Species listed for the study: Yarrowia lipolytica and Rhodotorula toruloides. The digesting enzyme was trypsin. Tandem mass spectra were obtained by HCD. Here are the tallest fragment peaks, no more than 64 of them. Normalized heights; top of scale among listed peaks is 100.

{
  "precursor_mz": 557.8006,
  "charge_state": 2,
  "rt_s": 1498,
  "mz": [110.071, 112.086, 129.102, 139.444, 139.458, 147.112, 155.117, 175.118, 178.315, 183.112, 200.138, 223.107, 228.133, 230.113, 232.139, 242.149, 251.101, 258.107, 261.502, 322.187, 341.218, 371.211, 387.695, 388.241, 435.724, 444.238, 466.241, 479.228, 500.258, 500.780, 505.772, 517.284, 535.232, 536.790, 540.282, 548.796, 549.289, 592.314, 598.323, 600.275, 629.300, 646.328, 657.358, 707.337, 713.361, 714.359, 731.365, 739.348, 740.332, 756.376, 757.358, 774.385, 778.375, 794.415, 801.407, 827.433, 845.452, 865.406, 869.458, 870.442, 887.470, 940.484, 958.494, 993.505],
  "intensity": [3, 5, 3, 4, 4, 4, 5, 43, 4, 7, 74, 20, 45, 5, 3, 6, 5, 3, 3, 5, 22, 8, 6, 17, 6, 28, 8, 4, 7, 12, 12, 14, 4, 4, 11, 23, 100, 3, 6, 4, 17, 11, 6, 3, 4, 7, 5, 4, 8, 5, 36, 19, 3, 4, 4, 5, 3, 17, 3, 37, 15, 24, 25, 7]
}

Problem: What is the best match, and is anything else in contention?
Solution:
1) NLLQEEGRR (0.99)

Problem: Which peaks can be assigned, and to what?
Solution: precursor-NH3++ = 549.289 | a2 = 200.138 | b2 = 228.133 | y1 = 175.118 | y7-NH3 = 870.442 | y6-NH3 = 757.358 | y7++ = 444.238 | b8 = 940.484 | precursor-H2O++ = 548.796 | b3 = 341.218 | y6 = 774.385 | y3 = 388.241 | y5-NH3 = 629.300 | y7 = 887.470 | y4 = 517.284 | y8++ = 500.780 | y5 = 646.328 | y3-NH3 = 371.211 | y4-NH3 = 500.258 | y7-NH3++ = 435.724 | y6++ = 387.695 | internal LQ = 242.149 | b5 = 598.323 | internal QE-CO = 230.113 | y6-H2O = 756.376 | imm(R-NH3) = 112.086 | internal QE = 258.107 | y7-H2O = 869.458

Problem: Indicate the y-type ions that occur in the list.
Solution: y1, y3, y4, y5, y6, y7 and y8.

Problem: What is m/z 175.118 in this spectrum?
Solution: Assignment for m/z 175.118: y1, i.e. the last residue (R), charge 1+.

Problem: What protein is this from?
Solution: NADH dehydrogenase [ubiquinone] 1 alpha subcomplex assembly factor 3 (AAT19DRAFT_13925, A0A2T0AA64, Rhodotorula toruloides), residues 191 to 199; number of other genes with the same peptide: 3.

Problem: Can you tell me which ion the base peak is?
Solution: Ion precursor-NH3++ is the peak at m/z 549.289: the whole peptide after loss of ammonia.